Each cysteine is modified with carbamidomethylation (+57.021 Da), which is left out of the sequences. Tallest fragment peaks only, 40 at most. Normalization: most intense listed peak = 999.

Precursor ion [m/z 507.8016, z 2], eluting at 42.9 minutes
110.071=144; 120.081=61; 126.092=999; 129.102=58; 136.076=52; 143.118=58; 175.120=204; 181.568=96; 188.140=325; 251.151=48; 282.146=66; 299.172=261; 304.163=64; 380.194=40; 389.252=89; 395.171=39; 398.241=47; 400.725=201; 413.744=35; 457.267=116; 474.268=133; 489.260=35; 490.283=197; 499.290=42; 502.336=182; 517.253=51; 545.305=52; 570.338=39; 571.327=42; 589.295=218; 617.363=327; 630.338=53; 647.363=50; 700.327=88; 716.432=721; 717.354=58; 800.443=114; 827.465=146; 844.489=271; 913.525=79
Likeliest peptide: K(ac)QVDLTLR, probability 99%
PTMs: acetylation on K1 | Molecular formula: C44H79N13O14 | Matched intensity: 58% | Protein match: Histidine permease (HIP1, P06775) | Neutral mass: 1013.589 Da | Order not fixed by the main ion series: T6-L7
Peak labels:
* 126.09 = imm K(ac)-NH3
* 143.12 = a1
* 175.12 = y1
* 282.15 = b2-NH3
* 299.17 = b2
* 389.25 = y3
* 398.24 = b3
* 413.74 = y7-H2O++
* 499.29 = prec-NH3++
* 502.34 = y4
* 617.36 = y5
* 716.43 = y6
* 827.47 = y7-NH3
* 844.49 = y7

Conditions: This one is from Saccharomyces cerevisiae. The enzyme used for digestion was trypsin. Spectra were acquired by HCD fragmentation; the instrument was Orbitrap Eclipse.